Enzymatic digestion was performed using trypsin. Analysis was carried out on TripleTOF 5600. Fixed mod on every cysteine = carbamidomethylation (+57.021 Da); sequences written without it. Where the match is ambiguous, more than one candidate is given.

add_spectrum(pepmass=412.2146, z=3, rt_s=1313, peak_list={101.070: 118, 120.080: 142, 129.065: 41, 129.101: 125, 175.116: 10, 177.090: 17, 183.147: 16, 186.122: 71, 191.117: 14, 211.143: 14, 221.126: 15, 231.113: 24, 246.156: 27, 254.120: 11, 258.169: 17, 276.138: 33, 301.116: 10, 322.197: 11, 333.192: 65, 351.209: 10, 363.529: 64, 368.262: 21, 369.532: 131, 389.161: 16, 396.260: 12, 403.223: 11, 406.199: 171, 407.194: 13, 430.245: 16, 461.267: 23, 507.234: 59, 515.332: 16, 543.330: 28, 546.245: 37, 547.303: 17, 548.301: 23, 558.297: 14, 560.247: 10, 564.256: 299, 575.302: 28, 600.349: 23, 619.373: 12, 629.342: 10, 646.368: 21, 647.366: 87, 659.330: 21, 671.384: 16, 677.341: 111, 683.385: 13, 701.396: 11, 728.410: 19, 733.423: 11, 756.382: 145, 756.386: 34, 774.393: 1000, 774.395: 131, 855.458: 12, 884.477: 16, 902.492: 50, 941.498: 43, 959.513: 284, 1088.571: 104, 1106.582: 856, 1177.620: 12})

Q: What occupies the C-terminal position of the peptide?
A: The residue is arginine (R).

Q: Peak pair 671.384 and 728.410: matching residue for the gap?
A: Gap of 57.026 observed, consistent with residue mass 57.021 for glycine (G).

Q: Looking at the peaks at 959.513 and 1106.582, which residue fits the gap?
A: A difference of 147.069 is observed; it matches phenylalanine (F), residue mass 147.068.

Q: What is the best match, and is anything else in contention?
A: GAFGKPLGTCAR - firm, 99%

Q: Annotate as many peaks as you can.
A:
a2	101.070
Imm-F	120.080
b2	129.065
y1	175.116
internal-PL-CO	183.147
internal-GK	186.122
internal-PL	211.143
y2	246.156
y4++	254.120
b3	276.138
internal-FGK	333.192
y10+++	369.532
y3-NH3	389.161
internal-GKPL	396.260
internal-FGKP	430.245
y4	507.234
y5-H2O	546.245
b6	558.297
y5	564.256
y6-H2O	659.330
b7	671.384
y6	677.341
b8	728.410
y7-H2O	756.382
y7	774.393
y8-H2O	884.477
y8	902.492
y9-H2O	941.498
y9	959.513
y10-H2O	1088.571
y10	1106.582
y11	1177.620